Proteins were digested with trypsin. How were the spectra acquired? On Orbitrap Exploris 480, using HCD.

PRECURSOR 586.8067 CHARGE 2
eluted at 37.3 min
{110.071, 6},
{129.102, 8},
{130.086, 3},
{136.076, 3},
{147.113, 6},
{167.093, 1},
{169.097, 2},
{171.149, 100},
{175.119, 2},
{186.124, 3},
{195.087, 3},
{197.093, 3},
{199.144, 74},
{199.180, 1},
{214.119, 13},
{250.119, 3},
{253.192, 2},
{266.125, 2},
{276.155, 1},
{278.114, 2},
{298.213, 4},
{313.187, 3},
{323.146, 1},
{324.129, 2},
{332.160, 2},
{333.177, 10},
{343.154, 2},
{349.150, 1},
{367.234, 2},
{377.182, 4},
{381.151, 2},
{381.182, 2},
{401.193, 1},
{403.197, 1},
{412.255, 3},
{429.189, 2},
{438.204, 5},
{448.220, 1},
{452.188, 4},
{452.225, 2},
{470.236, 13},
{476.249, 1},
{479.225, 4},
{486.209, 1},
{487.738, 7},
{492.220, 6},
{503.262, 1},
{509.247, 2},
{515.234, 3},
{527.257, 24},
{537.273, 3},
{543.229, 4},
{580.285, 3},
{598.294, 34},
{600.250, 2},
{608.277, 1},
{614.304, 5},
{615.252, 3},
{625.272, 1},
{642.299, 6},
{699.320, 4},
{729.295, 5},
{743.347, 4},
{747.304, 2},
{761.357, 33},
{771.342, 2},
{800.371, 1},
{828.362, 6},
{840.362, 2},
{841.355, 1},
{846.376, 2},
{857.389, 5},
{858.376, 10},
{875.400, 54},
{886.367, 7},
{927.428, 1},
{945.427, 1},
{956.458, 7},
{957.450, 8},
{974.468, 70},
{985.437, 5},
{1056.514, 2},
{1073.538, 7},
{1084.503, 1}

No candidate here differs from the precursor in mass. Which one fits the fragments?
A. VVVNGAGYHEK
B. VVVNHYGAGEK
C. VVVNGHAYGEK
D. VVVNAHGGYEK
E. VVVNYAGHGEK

Best fit: E
Looking at matched b and y ions, we get 13 for A, 14 for B, 14 for C, 13 for D and 17 for E.

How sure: 99%
Fragment ions: 147.113 -> y1+; 276.155 -> y2+; 333.177 -> y3+; 470.236 -> y4+; 527.257 -> y5+; 598.294 -> y6+; 761.357 -> y7+; 381.182 -> y7++; 875.400 -> y8+; 438.204 -> y8++; 974.468 -> y9+; 487.738 -> y9++; 1073.538 -> y10+; 537.273 -> y10++; 199.144 -> b2+; 298.213 -> b3+; 412.255 -> b4+; 129.102 -> y1-H2O+; 130.086 -> y1-NH3+; 452.225 -> y4-H2O+; 509.247 -> y5-H2O+; 580.285 -> y6-H2O+; 743.347 -> y7-H2O+; 857.389 -> y8-H2O+; 858.376 -> y8-NH3+; 956.458 -> y9-H2O+; 957.450 -> y9-NH3+; 479.225 -> y9-NH3++; 1056.514 -> y10-NH3+; 171.149 -> a2+; 167.093 -> internal GH-CO; 186.124 -> internal VN-CO; 195.087 -> internal GH; 214.119 -> internal VN; 250.119 -> internal NY-CO; 266.125 -> internal AGH; 278.114 -> internal NY; 313.187 -> internal VVN; 323.146 -> internal AGHG; 324.129 -> internal HGE; 349.150 -> internal NYA; 377.182 -> internal VNY; 381.151 -> internal GHGE; 429.189 -> internal YAGH; 448.220 -> internal VNYA; 476.249 -> internal VVNY; 110.071 -> imm H; 136.076 -> imm Y